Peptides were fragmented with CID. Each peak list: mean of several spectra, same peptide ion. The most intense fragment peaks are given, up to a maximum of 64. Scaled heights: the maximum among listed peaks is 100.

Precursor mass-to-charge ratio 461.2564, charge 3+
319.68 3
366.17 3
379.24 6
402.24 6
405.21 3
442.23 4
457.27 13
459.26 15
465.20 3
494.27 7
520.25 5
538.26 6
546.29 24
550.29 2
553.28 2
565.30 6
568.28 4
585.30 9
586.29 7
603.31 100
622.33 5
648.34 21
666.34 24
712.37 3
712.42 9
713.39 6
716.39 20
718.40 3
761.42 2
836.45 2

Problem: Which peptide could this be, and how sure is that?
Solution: {"KHIDATLGSGNLR": 0.99}

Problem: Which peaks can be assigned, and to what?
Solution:
m/z 603.31: y6
m/z 546.29: y5
m/z 666.34: b6
m/z 648.34: b6-18
m/z 716.39: y7
m/z 459.26: y4
m/z 585.30: y6-18
m/z 494.27: b4
m/z 586.29: y6-17
m/z 379.24: b3
m/z 565.30: b5
m/z 402.24: y3
m/z 442.23: y4-17
m/z 366.17: int HID
m/z 761.42: b7-18
m/z 836.45: b8

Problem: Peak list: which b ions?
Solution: b3, b4, b5, b6 and b8.